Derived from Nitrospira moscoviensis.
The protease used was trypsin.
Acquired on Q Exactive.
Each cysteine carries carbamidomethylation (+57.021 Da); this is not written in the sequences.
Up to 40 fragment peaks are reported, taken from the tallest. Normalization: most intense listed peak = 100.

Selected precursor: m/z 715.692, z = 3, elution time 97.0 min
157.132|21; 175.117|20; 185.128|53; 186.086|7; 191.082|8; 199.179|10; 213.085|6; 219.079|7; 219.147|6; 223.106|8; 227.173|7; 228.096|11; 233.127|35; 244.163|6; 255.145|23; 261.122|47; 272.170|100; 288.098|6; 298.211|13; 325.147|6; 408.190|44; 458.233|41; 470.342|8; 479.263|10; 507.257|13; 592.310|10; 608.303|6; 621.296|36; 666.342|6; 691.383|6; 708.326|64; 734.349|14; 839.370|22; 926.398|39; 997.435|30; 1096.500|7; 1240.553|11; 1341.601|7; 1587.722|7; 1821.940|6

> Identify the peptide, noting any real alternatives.
LAIPYFVTGSVASMSYGEPR
Probability correct: 99%
Competing matches: -

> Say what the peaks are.
y1 at 175.117, y2 at 272.170, y4 at 458.233, y5 at 621.296, y6 at 708.326, y7 at 839.370, y8 at 926.398, y9 at 997.435, y10 at 1096.500, y12 at 1240.553, y13 at 1341.601, y15 at 1587.722, b2 at 185.128, b3 at 298.211, y2-NH3 at 255.145, a2 at 157.132, internal-SM-CO at 191.082, internal-SM at 219.079, internal-PY-CO at 233.127, internal-PY at 261.122, internal-PYF at 408.190, internal-PYFV at 507.257, internal-PYFVT at 608.303